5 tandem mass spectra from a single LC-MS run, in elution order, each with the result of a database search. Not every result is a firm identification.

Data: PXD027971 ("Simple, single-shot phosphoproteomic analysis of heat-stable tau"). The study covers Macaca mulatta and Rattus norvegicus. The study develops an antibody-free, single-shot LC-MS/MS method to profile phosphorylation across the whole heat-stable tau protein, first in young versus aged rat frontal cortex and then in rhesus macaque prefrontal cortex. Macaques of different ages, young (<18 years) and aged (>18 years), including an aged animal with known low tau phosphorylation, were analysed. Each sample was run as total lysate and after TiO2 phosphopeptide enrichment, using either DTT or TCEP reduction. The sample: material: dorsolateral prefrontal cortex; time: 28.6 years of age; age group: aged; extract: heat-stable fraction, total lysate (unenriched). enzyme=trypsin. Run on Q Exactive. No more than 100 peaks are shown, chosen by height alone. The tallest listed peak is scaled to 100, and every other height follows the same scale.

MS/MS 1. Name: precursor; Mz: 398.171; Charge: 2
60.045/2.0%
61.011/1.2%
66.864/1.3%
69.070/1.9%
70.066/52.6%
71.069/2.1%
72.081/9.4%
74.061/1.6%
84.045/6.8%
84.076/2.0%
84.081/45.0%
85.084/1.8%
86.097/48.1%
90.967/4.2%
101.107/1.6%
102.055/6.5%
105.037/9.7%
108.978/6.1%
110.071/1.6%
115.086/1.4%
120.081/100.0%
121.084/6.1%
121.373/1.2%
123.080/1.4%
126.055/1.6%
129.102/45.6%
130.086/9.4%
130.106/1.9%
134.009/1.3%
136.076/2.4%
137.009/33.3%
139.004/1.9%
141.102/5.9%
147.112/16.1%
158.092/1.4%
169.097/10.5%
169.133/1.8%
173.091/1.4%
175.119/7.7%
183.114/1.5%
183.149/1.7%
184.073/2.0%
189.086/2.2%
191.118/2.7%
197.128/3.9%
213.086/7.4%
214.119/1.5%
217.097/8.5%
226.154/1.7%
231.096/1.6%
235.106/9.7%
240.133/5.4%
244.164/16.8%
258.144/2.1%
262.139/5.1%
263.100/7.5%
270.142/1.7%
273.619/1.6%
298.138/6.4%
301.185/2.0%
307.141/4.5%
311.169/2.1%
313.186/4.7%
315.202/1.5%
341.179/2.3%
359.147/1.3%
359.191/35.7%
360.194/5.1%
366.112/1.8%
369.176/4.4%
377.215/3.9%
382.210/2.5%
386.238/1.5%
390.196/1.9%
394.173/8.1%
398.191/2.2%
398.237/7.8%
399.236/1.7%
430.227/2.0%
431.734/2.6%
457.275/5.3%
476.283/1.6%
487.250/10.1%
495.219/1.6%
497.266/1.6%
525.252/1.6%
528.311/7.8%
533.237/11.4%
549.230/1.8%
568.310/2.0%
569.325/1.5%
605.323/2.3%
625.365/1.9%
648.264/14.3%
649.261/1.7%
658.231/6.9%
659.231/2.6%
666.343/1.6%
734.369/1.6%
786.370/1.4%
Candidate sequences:
- FDCAPDK (high)
Assignments: immonium P = 70.066, immonium P M+1 = 71.069, immonium K-NH3 = 84.081, immonium K-NH3 M+1 = 85.084, immonium K = 101.107, immonium F = 120.081, immonium F M+1 = 121.084, y1-H2O = 129.102, y1-NH3 = 130.086, y1-H2O M+1 = 130.106, y1 = 147.112, a2 = 235.106, y2 = 262.139, b2 = 263.100, y3-H2O = 341.179, y3 = 359.191, y3 M+1 = 360.194, b3 = 366.112, y4 = 430.227, y5 = 533.237, y6 = 648.264, y6 M+1 = 649.261

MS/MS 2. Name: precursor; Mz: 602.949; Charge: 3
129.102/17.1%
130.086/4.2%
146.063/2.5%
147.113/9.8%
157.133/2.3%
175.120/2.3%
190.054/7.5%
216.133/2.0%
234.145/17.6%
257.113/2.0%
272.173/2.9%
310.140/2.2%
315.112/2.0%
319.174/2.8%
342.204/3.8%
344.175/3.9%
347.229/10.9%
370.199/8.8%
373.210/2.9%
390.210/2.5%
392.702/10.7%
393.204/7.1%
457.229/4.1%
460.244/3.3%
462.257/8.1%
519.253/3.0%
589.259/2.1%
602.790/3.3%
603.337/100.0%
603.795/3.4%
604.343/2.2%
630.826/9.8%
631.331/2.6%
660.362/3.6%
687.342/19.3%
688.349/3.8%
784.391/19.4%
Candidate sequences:
- EPAPPN(+0.98)GSAAEPPAEAGSR as its M+1 isotope (fairly high)
Assignments: y1 = 175.120, internal PPN(+0.98) = 310.140, y3 = 319.174, y7++ = 344.175, y4 = 390.210, y8++ = 392.702, y8++ M+1 = 393.204, y5 = 519.253, b6-H2O = 589.259, y7 = 687.342, y7 M+1 = 688.349, y8 = 784.391

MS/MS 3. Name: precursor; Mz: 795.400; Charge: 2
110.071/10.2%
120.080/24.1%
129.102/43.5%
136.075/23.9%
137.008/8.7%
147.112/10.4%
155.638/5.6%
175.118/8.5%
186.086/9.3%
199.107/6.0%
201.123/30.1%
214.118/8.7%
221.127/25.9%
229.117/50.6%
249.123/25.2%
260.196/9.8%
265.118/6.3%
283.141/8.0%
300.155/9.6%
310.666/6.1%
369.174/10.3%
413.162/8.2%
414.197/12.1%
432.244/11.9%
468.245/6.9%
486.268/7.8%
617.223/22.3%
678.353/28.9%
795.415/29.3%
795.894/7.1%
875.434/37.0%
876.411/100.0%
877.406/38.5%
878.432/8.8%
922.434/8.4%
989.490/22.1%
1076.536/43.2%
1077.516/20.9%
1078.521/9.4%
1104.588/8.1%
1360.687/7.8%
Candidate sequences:
- VEANVSLPSMEGDLK as its M+1 isotope (high)
Assignments: y1-H2O = 129.102, y1 = 147.112, internal AN = 186.086, a2 = 201.123, internal NV = 214.118, b2 = 229.117, y2 = 260.196, b3 = 300.155, b4 = 414.197, y4 = 432.244, internal PSMEGD = 617.223, y8 = 876.411, y8 M+1 = 877.406, y9 = 989.490, y10 = 1076.536, y13 = 1360.687

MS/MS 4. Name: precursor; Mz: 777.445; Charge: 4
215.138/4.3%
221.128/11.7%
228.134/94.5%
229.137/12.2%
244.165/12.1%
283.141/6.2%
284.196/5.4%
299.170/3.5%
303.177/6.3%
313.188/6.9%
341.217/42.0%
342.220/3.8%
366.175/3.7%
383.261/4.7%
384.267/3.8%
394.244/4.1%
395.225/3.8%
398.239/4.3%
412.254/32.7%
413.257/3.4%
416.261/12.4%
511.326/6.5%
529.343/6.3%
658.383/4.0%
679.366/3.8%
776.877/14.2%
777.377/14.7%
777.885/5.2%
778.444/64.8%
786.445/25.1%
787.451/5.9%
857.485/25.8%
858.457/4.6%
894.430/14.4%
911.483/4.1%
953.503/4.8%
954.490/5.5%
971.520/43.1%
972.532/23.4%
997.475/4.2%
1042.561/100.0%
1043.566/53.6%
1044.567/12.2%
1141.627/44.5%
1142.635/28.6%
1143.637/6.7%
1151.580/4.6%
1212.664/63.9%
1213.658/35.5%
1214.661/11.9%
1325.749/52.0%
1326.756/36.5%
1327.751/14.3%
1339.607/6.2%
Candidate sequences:
- INLAVANTGILVFQGFTKINAFNWAKVR as its M+1 isotope (low)
Assignments: b2 = 228.134, b2 M+1 = 229.137, internal LAV = 284.196, internal NLA = 299.170, b3 = 341.217, b3 M+1 = 342.220, b4-H2O = 394.244, b4-NH3 = 395.225, internal NLAV = 398.239, b4 = 412.254, b4 M+1 = 413.257, b5 = 511.326, b7-NH3 = 679.366

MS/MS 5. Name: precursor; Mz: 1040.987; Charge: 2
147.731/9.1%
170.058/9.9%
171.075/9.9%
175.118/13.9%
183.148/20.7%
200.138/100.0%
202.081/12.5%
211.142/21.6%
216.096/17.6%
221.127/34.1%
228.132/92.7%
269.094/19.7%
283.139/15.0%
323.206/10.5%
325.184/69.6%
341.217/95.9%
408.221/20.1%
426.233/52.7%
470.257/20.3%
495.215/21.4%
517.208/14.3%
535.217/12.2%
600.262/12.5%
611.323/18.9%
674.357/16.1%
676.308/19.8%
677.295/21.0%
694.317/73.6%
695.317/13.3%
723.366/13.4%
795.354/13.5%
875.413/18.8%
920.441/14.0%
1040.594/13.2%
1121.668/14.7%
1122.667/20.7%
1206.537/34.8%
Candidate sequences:
- NLIEGFNSPGQETPLNTFC (fairly high)
Assignments: internal PL-CO = 183.148, a2 = 200.138, internal NS = 202.081, internal PL = 211.142, internal NT = 216.096, b2 = 228.132, y2 = 269.094, internal PGQ = 283.139, b3-H2O = 323.206, internal PLN = 325.184, b3 = 341.217, internal TPLN = 426.233, b4 = 470.257, y6-H2O = 676.308, y6-NH3 = 677.295, y6 = 694.317, y6 M+1 = 695.317, b8 = 875.413, y11 = 1206.537